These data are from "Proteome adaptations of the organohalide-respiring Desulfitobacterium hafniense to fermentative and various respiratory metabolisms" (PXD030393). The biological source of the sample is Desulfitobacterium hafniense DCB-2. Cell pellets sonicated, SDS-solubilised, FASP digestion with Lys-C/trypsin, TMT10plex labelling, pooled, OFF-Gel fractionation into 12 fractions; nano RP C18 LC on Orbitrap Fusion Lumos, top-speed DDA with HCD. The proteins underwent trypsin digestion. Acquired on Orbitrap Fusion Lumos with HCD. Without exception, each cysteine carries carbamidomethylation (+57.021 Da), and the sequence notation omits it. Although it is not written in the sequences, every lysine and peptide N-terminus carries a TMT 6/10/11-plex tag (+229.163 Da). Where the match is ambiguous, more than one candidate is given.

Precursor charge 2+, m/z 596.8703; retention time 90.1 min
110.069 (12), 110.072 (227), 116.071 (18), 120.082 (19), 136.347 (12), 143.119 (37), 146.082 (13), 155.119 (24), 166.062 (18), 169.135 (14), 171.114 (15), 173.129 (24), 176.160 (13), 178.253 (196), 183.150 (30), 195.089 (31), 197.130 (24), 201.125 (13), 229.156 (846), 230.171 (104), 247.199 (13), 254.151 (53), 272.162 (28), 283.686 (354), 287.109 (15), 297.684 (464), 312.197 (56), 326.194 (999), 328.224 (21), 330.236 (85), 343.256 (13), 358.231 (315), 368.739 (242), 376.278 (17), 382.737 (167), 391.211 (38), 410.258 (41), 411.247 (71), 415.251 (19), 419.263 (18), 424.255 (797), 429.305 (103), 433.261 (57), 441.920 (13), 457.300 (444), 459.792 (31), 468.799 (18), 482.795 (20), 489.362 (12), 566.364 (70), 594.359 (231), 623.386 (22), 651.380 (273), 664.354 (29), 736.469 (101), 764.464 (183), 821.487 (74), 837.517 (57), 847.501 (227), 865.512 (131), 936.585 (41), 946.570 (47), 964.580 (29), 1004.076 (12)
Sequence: QVHGLTVPL (confidence 0.99)
Molecular formula: C52[13C]4H94N13[15N]O14; Monoisotopic mass: 1191.7178 Da; Error: +6.9 ppm; Intensity explained: 75%; Bond coverage: 7 of 8; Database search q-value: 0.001; Measured neutral mass: 1191.726 Da
Labelled peaks:
110.069 12 unassigned
110.072 227 Imm-H
116.071 18 unassigned
120.082 19 unassigned
136.347 12 unassigned
143.119 37 internal GL-28
146.082 13 unassigned
155.119 24 unassigned
166.062 18 unassigned
169.135 14 internal VP-28
171.114 15 internal GL
173.129 24 internal TV-28
176.160 13 unassigned
178.253 196 unassigned
183.150 30 unassigned
195.089 31 internal HG
197.130 24 internal VP
201.125 13 internal TV
229.156 846 y2
230.171 104 intact tag
247.199 13 unassigned
254.151 53 internal GLT-18
272.162 28 internal GLT
283.686 354 unassigned
287.109 15 unassigned
297.684 464 unassigned
312.197 56 unassigned
326.194 999 b4^2+
328.224 21 y3
330.236 85 a1
343.256 13 unassigned
358.231 315 b1
368.739 242 unassigned
376.278 17 unassigned
382.737 167 b5^2+
391.211 38 unassigned
410.258 41 unassigned
411.247 71 unassigned
415.251 19 unassigned
419.263 18 unassigned
424.255 797 b6-18^2+
429.305 103 a2
433.261 57 b6^2+
441.920 13 unassigned
457.300 444 b2
459.792 31 unassigned
468.799 18 unassigned
482.795 20 b7^2+
489.362 12 unassigned
566.364 70 a3
594.359 231 b3
623.386 22 a4
651.380 273 b4
664.354 29 unassigned
736.469 101 a5
764.464 183 b5
821.487 74 unassigned
837.517 57 a6
847.501 227 b6-18
865.512 131 b6
936.585 41 a7
946.570 47 b7-18
964.580 29 b7
1004.076 12 unassigned